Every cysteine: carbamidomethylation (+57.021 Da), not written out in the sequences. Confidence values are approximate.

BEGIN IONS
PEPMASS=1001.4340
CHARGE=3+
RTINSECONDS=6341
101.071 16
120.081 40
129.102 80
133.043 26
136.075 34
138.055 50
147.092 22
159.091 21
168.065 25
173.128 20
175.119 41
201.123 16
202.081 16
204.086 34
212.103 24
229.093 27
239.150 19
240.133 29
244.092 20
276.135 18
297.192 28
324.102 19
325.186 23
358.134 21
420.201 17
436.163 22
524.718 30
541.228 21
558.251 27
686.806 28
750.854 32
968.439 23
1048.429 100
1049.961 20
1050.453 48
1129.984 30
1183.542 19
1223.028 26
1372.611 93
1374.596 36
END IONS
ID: LSNNEWCYCFQKPGGLPCQNEMNR (probable, 90%)
Modifications: only the fixed ones
Chemical formula: C126H188N38O40S4
Calculated mass: 3001.2728 Da
Matched intensity: 69%
Bonds covered: 10 of 23
Protein's organism: Homo sapiens
Precursor neutral mass: 3001.280 Da
Order not shown by the fragments: L1-S2, N3-E5, C9-Q11, P13-L16, P17-E21, M22-N23
Fragment matches: 175.119 y1+, 420.201 y3+, 1048.429 y8+, 524.718 y8++, 1372.611 y12+, 686.806 y12++, 750.854 y13++, 968.439 y16++, 1049.961 y17++, 1129.984 y18++, 1223.028 y19++, 201.123 b2+, 558.251 b5+, 541.228 b5-NH3+, 173.128 a2+, 202.081 SN internal, 212.103 PGG internal, 229.093 NN internal, 244.092 NE internal, 276.135 FQ internal, 324.102 CY internal, 325.186 PGGL internal, 358.134 NNE internal, 436.163 CFQ internal, 101.071 immonium Q, 120.081 immonium F, 133.043 immonium C(cam), 136.075 immonium Y, 159.091 immonium W

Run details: The sample is from Homo sapiens. The proteins had been digested by trypsin. Fragmented using HCD.